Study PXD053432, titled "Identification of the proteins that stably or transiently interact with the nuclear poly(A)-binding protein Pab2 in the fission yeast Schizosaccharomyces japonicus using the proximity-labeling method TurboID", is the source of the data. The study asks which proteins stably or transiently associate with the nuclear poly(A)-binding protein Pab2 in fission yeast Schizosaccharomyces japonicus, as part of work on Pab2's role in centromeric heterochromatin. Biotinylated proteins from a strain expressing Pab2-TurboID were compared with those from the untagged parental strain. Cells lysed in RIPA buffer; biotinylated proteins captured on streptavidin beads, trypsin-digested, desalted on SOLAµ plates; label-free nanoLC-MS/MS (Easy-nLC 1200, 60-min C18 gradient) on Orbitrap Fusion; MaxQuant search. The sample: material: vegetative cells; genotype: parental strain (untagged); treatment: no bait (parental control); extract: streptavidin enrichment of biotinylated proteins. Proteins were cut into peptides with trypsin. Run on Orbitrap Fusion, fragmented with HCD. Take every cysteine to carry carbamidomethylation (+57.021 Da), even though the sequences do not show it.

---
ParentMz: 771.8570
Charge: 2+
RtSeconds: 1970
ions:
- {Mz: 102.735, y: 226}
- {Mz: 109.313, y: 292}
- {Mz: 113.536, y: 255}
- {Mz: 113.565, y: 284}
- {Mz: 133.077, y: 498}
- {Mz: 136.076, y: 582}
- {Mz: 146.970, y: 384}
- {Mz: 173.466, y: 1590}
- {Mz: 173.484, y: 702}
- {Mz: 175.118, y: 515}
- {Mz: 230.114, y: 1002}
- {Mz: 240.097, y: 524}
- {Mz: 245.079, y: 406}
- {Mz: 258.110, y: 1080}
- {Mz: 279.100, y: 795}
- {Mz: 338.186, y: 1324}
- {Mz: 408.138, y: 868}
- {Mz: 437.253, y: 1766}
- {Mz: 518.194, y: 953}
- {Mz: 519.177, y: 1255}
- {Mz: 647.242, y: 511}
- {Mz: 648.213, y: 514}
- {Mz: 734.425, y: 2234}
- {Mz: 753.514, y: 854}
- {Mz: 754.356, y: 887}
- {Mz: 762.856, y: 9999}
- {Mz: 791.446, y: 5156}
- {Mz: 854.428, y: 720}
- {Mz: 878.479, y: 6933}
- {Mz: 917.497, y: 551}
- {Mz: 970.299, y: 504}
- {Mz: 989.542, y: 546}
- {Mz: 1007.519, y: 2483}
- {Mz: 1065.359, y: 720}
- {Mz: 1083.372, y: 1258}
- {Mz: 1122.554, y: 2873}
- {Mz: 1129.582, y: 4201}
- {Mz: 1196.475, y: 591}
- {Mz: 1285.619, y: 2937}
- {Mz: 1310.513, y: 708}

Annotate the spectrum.
175.118 (y1); 338.186 (y2); 437.253 (y3); 734.425 (y6); 791.446 (y7); 878.479 (y8); 1007.519 (y9); 1122.554 (y10); 1285.619 (y11); 258.110 (b2); 240.097 (b2-H2O); 518.194 (b4-H2O); 519.177 (b4-NH3); 647.242 (b5-H2O); 648.213 (b5-NH3); 230.114 (a2); 762.856 (precursor-H2O++); 245.079 (int(DE)); 279.100 (int(YD)); 136.076 (Y immonium)

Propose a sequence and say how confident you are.
  QEYDESGPSIVYR - confident